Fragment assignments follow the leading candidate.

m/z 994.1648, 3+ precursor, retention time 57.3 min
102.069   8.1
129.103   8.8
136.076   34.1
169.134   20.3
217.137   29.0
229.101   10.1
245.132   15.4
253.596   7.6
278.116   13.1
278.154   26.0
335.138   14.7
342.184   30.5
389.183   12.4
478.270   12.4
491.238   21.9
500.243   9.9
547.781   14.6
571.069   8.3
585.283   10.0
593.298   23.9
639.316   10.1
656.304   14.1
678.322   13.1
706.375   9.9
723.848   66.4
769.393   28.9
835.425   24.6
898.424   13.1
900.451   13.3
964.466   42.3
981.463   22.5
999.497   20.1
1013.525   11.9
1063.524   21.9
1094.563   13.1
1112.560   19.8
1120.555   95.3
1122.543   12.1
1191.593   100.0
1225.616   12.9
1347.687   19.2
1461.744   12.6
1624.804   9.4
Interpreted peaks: [(278.154, "y2 +MK"), (478.270, "y4 +TV"), (593.298, "y5 +D"), (706.375, "y6 +I"), (835.425, "y7 +E"), (964.466, "y8 +E"), (1063.524, "y9 +V"), (1120.555, "y10 +G"), (1191.593, "y11 +A"), (1347.687, "y13 +GV"), (1461.744, "y14 +N"), (1624.804, "y15 +Y"), (245.132, "b2 +LM"), (342.184, "b3 +P"), (1013.525, "b9"), (129.103, "y1-H2O"), (217.137, "a2"), (229.101, "int(MP)"), (278.116, "int(YN)"), (335.138, "int(YNG)"), (656.304, "int(PMINEA)"), (136.076, "imm Y")]
Match: LMPMINEAIETLYNGVAGVEEIDTVMK
Estimated confidence: near certain
Competing matches: none found
Chemical formula: C130H214N30O43S3 | Calculated monoisotopic mass: 2979.4643 Da | Precursor error: +2.8 ppm | From protein: 3-hydroxybutyryl-CoA dehydrogenase (Celly_3277, F0RF77) | Location: 192-218 | Organism: Cellulophaga lytica | Measured neutral mass: 2979.473 Da

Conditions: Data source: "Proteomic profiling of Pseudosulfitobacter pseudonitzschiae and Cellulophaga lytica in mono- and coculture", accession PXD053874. Organisms in this study: Cellulophaga lytica and Pseudosulfitobacter pseudonitzschiae. Protease: trypsin. Note that the data were acquired on Orbitrap Exploris 480 with HCD fragmentation.